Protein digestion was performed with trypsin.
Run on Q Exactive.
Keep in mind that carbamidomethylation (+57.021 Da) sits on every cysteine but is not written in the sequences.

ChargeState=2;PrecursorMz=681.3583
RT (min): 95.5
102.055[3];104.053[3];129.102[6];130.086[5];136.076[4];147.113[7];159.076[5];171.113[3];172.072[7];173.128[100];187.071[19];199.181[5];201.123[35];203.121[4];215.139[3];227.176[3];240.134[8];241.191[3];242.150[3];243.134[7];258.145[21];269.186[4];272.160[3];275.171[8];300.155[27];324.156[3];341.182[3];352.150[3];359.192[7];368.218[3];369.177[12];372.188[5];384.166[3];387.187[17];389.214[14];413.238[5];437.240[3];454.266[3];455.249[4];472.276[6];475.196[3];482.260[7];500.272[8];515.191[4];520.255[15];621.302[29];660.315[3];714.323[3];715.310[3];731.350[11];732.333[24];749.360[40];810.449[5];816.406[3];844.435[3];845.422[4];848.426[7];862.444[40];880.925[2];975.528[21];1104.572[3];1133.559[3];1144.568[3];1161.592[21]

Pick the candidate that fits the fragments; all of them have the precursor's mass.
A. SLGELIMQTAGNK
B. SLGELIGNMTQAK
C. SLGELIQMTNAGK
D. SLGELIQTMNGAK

D; SLGELIQTMNGAK.

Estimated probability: 0.99
Assigned peaks: 102.055 [E immonium], 104.053 [M immonium], 129.102 [y1-H2O], 130.086 [y1-NH3], 147.113 [y1], 159.076 [int(GE-CO)], 171.113 [int(LG)], 172.072 [int(NG)], 173.128 [a2], 187.071 [int(GE)], 199.181 [int(LI-CO)], 201.123 [b2], 215.139 [int(EL-CO)], 227.176 [int(LI)], 240.134 [b3-H2O], 242.150 [int(IQ)], 243.134 [int(EL)], 258.145 [b3], 275.171 [y3], 300.155 [int(LGE)], 359.192 [a4], 369.177 [b4-H2O], 372.188 [y4-NH3], 387.187 [b4], 389.214 [y4], 413.238 [int(LGEL)], 472.276 [a5], 475.196 [int(QTMN)], 482.260 [b5-H2O], 500.272 [b5], 520.255 [y5], 621.302 [y6], 731.350 [y7-H2O], 732.333 [y7-NH3], 749.360 [y7], 844.435 [y8-H2O], 845.422 [y8-NH3], 862.444 [y8], 975.528 [y9], 1104.572 [y10], 1144.568 [b11], 1161.592 [y11]